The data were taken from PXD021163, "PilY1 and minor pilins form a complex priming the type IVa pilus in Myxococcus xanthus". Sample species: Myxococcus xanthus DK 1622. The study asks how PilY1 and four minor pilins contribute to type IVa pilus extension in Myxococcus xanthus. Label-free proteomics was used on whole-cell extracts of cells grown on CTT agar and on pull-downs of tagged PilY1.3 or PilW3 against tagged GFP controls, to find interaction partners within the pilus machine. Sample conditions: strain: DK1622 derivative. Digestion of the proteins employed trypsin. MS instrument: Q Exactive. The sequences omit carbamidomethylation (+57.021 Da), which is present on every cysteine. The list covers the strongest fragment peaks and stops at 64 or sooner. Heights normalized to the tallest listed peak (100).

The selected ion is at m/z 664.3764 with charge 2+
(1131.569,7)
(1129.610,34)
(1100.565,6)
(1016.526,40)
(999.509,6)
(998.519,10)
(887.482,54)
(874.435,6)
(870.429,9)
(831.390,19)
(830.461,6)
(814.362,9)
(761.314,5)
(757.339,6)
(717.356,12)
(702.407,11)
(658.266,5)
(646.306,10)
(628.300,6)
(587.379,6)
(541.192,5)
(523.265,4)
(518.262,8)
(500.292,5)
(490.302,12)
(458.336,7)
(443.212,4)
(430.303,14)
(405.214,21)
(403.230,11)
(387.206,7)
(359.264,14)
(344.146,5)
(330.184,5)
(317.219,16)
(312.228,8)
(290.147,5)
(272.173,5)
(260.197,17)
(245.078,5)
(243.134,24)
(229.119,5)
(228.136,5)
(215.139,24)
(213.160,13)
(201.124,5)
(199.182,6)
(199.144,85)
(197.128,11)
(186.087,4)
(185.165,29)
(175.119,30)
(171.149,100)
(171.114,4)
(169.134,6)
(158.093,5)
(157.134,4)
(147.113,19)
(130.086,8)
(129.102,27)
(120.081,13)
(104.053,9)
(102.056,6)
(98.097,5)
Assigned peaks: y1+ +K = 147.11, y2+ +L = 260.20, y3+ +V = 359.26, y4+ +V = 458.34, y5+ +E = 587.38, y6+ +D = 702.41, y7+ +Q = 830.46, y8+ +G = 887.48, y9+ +E = 1016.53, y10+ +I = 1129.61, b2+ +VV = 199.14, b3+ +I = 312.23, b8+ = 870.43, y1-H2O+ = 129.10, y1-NH3+ = 130.09, y9-H2O+ = 998.52, y9-NH3+ = 999.51, a2+ = 171.15, internal GQ-CO = 158.09, internal VI-CO = 185.17, internal GQ = 186.09, internal EV-CO = 201.12, internal VI = 213.16, internal IE-CO = 215.14, internal EV = 229.12, internal IE = 243.13, internal DE = 245.08, internal DEV = 344.15, internal DEVV = 443.21, imm E = 102.06
Putative peptide: VVIEGQDEVVLK
Reliability: 0.99
Modifications: none | Chemical formula: C59H102N14O20 | Intensity explained: 66% | Cleavages seen: 10 of 11 | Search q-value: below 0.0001 | Precursor neutral mass: 1326.738 Da